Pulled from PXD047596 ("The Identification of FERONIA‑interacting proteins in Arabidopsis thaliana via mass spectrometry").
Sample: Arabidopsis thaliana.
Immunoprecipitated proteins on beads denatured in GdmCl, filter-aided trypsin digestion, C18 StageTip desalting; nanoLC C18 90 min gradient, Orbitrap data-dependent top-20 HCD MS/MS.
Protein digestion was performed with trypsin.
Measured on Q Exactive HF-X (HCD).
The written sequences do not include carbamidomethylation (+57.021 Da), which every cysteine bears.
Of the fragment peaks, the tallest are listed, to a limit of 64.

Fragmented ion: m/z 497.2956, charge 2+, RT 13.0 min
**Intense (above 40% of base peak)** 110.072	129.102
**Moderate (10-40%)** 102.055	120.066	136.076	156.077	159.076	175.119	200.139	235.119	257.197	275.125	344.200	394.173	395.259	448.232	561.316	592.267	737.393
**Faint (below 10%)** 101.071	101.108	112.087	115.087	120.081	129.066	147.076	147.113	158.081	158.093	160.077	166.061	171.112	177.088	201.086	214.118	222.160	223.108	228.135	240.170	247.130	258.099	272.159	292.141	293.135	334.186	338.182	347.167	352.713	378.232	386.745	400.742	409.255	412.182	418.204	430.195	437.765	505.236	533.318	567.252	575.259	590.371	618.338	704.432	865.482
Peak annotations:
| m/z | ion |
|---|---|
| 120.066 | y1 +T |
| 177.088 | y2 +G |
| 737.393 | y7 |
| 865.482 | y8 +K |
| 257.197 | b2 +KK |
| 590.371 | b5 +PHV |
| 352.713 | b6(2+) +N |
| 409.255 | b7(2+) +I |
| 437.765 | b8(2+) +G |
| 102.055 | y1-18 |
| 159.076 | y2-18 |
| 272.159 | y3-18 |
| 240.170 | b2-17 |
| 344.200 | b6-17(2+) |
| 400.742 | b7-17(2+) |
| 101.108 | a1 |
| 334.186 | internal PHV |
| 448.232 | internal PHVN |
| 561.316 | internal PHVNI |
| 618.338 | internal PHVNIG |
| 110.072 | imm. H |
Rank 1: KKPHVNIGT
Assignment confidence: high, 99%
Mods: none; Molecular formula: C44H76N14O12; Calculated mass: 992.5767 Da; Intensity explained: 40%; Cleavages seen: 6 of 8; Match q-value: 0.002; Measured neutral mass: 992.577 Da